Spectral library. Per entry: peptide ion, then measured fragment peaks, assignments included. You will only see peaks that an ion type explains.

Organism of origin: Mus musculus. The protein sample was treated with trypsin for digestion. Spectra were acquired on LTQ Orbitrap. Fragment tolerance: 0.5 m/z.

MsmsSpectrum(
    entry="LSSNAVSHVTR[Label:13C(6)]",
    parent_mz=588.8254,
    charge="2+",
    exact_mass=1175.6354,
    peaks=[(282.29, 8, "y2"), (381.38, 12, "y3"), (385.11, 9, "b4-NH3"), (456.12, 7, "b5-NH3"), (488.78, 20, "y9²⁺"), (532.66, 19, "y10²⁺"), (544.26, 18, "a6"), (580.19, 100, "prec-H2O²⁺"), (605.34, 48, "y5"), (606.42, 7, "y5 13C"), (704.34, 36, "y6"), (705.53, 6, "y6 13C"), (889.54, 7, "y8")]
)
P(correct): 0.99

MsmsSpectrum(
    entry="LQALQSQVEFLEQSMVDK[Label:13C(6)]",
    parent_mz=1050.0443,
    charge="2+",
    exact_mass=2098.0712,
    peaks=[(313.18, 12, "b3"), (426.26, 16, "b4"), (498.22, 13, "y4"), (585.34, 26, "y5"), (696.16, 16, "y6-NH3"), (713.22, 51, "y6"), (842.35, 85, "y7"), (843.33, 16, "y7 13C"), (868.40, 25, "b8"), (869.42, 16, "b8 13C"), (929.50, 20, "y16²⁺"), (955.28, 52, "y8"), (956.20, 19, "y8 13C"), (979.36, 16, "b9-H2O"), (997.28, 28, "b9"), (1102.37, 74, "y9"), (1103.36, 26, "y9 13C"), (1127.59, 11, "b10-NH3"), (1144.23, 20, "b10"), (1145.36, 16, "b10 13C"), (1231.49, 100, "y10"), (1232.38, 51, "y10 13C"), (1257.46, 19, "b11"), (1258.38, 16, "b11 13C"), (1330.50, 67, "y11"), (1331.51, 35, "y11 13C"), (1458.60, 28, "y12"), (1459.64, 15, "y12 13C"), (1545.50, 83, "y13"), (1546.58, 61, "y13 13C"), (1673.47, 30, "y14"), (1674.64, 25, "y14 13C")]
)
P(correct): 0.99